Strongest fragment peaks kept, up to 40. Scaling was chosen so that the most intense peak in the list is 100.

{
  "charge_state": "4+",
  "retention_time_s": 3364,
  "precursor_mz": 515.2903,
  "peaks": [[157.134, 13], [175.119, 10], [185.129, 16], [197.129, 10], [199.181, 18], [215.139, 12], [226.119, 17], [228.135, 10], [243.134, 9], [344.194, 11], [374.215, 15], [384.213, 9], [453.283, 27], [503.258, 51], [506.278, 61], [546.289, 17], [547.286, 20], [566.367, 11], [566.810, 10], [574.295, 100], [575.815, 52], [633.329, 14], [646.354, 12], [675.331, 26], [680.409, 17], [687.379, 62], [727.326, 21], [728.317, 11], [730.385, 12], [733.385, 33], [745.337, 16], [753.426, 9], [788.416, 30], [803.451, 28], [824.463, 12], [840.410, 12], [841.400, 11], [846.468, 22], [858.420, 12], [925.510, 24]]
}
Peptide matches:
1. NKPIINIDPQTAELNHLK	good
Elemental formula: C91H152N26O28
Monoisotopic mass: 2057.1269 Da
Error: +2.5 ppm
Share of listed intensity explained: 23%
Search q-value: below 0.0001
Residues the ladder does not order: N1-I4, P9-Q10, E13-K18
Ions assigned: 226.119 = b2-NH3; 384.213 = y10+++; 453.283 = b4; 566.367 = b5; 566.810 = y10-H2O++; 575.815 = y10++; 633.329 = y11++; 680.409 = b6; 753.426 = y6; 824.463 = y7; 925.510 = y8
Probable co-eluting peptide: NTIEETGILAEQAR (3+), giving 175.119 = y1; 374.215 = y3; 503.258 = y4; 574.295 = y5; 687.379 = y6; 745.337 = b7; 858.420 = b8

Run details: The sample derives from Cricetulus griseus. Sample details: strain: CHO-K1GS (non-antibody producing); material: cell pellet; medium: CD FortiCHO with 4 mM L-glutamine; treatment: cycloheximide before harvest; dose: 100 µg/ml for 5 min; time: 96 h (exponential phase). The protease here was trypsin. The peptide ions were fragmented by HCD; the mass spectrometer was Orbitrap Eclipse.